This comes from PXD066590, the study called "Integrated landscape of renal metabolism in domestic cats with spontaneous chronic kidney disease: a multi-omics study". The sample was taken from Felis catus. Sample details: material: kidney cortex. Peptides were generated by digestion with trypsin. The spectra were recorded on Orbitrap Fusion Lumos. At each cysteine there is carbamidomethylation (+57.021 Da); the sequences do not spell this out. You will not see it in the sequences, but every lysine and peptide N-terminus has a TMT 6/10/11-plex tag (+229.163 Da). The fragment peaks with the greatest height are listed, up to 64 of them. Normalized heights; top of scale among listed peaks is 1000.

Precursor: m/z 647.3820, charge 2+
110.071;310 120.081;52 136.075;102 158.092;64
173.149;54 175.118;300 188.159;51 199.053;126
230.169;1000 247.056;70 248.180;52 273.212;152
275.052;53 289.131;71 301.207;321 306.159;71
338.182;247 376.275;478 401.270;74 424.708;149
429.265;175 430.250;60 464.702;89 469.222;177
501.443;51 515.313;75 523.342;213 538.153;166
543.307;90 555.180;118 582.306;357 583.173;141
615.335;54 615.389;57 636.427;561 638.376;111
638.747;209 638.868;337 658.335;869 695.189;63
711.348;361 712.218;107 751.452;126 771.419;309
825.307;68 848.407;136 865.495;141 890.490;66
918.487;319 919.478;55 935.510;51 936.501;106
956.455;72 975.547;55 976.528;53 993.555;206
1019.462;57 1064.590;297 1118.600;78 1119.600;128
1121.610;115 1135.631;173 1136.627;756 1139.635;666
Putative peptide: AQNDLFK 0.99
PTMs: only the fixed ones; Chemical formula: C53[13C]8H98N12[15N]2O16; Theoretical neutral mass: 1292.7494 Da; Precursor mass error: +0.0 ppm; Backbone bonds with an ion: 6 of 6; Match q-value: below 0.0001; Precursor neutral mass: 1292.749 Da; Order taken from the database: none
Ion assignments:
110.071;310(?) 120.081;52(imm. F) 136.075;102(?) 158.092;64(?)
173.149;54(?) 175.118;300(?) 188.159;51(?) 199.053;126(?)
230.169;1000(cleaved tag) 247.056;70(?) 248.180;52(?) 273.212;152(a1)
275.052;53(?) 289.131;71(?) 301.207;321(b1) 306.159;71(?)
338.182;247(?) 376.275;478(y1) 401.270;74(a2) 424.708;149(?)
429.265;175(b2) 430.250;60(?) 464.702;89(?) 469.222;177(?)
501.443;51(?) 515.313;75(a3) 523.342;213(y2) 538.153;166(?)
543.307;90(b3) 555.180;118(?) 582.306;357(?) 583.173;141(?)
615.335;54(?) 615.389;57(?) 636.427;561(y3) 638.376;111(precursor-H2O²⁺)
638.747;209(?) 638.868;337(precursor-NH3²⁺) 658.335;869(b4) 695.189;63(?)
711.348;361(?) 712.218;107(?) 751.452;126(y4) 771.419;309(b5)
825.307;68(?) 848.407;136(?) 865.495;141(y5) 890.490;66(a6)
918.487;319(b6) 919.478;55(?) 935.510;51(?) 936.501;106(?)
956.455;72(?) 975.547;55(y6-H2O) 976.528;53(y6-NH3) 993.555;206(y6)
1019.462;57(?) 1064.590;297(?) 1118.600;78(?) 1119.600;128(?)
1121.610;115(?) 1135.631;173(?) 1136.627;756(?) 1139.635;666(?)